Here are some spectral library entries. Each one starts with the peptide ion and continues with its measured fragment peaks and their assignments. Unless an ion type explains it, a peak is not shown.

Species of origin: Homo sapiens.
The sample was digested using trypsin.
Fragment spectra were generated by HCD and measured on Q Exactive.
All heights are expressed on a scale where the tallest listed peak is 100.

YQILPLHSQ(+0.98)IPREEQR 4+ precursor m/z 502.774
110.072 13 (H immonium)
136.077 100 (Y immonium)
175.119 7 (y1)
281.135 3 (y4++)
292.131 7 (b2)
303.179 8 (y2)
427.553 10 (y10+++)
464.264 5 (y7++)
497.597 28 (y12+++)
497.930 31 (y12+++ isotope)
535.296 6 (y13+++)
572.300 20 (y9++)
631.820 5 (y10-H2O++)
640.825 28 (y10++)
697.369 13 (y11++)
737.383 3 (y12-NH3++)
745.895 55 (y12++)
802.443 9 (y13++)
Posterior probability: 0.95

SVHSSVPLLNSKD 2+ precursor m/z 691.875
110.072 100 (H immonium)
159.114 22 (a2)
216.136 33 (SK internal)
225.100 34 (HS internal)
262.141 26 (y2)
306.159 30 (b3-H2O)
315.169 13 (LNS internal)
324.171 59 (b3)
349.176 20 (y3)
393.188 16 (b4-H2O)
411.204 43 (b4)
438.274 19 (PLLN internal)
463.221 27 (y4)
480.224 22 (b5-H2O)
498.229 12 (b5)
576.309 27 (y5)
579.293 56 (b6-H2O)
589.817 27 (y11-H2O++)
590.309 31 (y11-NH3++)
597.305 35 (b6)
598.824 46 (y11++)
786.444 91 (y7)
807.446 20 (b8)
972.530 21 (y9)
1034.568 16 (b10)
1059.573 42 (y10)
Posterior probability: 0.99

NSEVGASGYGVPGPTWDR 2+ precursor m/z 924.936
136.077 14 (Y immonium)
159.094 7 (W immonium)
175.120 16 (y1)
202.084 19 (b2)
331.126 17 (b3)
373.175 12 (SEVG internal)
731.354 12 (y6)
828.406 100 (y7)
984.501 24 (y9)
1291.608 37 (y12)
1362.652 16 (y13)
1419.665 37 (y14)
1518.768 9 (y15)
1519.782 11 (y15 isotope)
Posterior probability: 0.99

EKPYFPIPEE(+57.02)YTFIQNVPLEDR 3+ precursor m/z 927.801
120.082 21 (F immonium)
136.077 13 (Y immonium)
175.120 16 (y1)
183.150 8 (PI-CO internal)
211.146 5 (PI internal)
227.105 6 (PE internal)
233.130 6 (PY-CO internal)
240.136 12 (b2-H2O)
242.151 4 (IQ internal)
243.111 5 (QN internal)
249.125 4 (TF internal)
258.146 4 (b2)
261.126 10 (PY internal)
290.148 14 (y2)
315.169 7 (y5++)
342.181 4 (QNV internal)
356.198 3 (IQN internal)
408.193 11 (PYF internal)
413.168 20 (PEE(+57.02) internal)
419.191 5 (y3)
476.750 5 (y8-H2O++)
518.267 3 (b4)
532.275 4 (y4)
576.233 7 (PEE(+57.02)Y internal)
611.318 3 (y5-H2O)
612.306 8 (y5-NH3)
618.331 11 (PYFPI internal)
629.329 100 (y5)
644.320 3 (b10++)
647.328 6 (b5-H2O)
665.336 9 (b5)
677.279 5 (PEE(+57.02)YT internal)
728.401 21 (y6)
762.388 3 (b6)
767.377 3 (b12-H2O++)
767.875 4 (b12-H2O++ isotope)
824.351 6 (PEE(+57.02)YTF internal)
842.442 51 (y7)
857.468 13 (b7-H2O)
875.476 16 (b7)
945.455 3 (y15-NH3++)
952.489 6 (y8-H2O)
953.473 18 (y8-NH3)
970.500 59 (y8)
1083.584 30 (y9)
1101.569 4 (b9)
1230.652 17 (y10)
1287.635 6 (b10)
1331.698 15 (y11)
1450.686 4 (b11)
1494.766 6 (y12)
1534.711 4 (b12-NH3)
1551.757 3 (b12)
1552.754 3 (b12 isotope)
1681.808 3 (b13-NH3)
1698.811 3 (b13)
1699.811 4 (b13 isotope)
Posterior probability: 0.85
Alternatives: EKPYFPIPE(+57.02)EYTFIQNVPLEDR (prob. 0.05)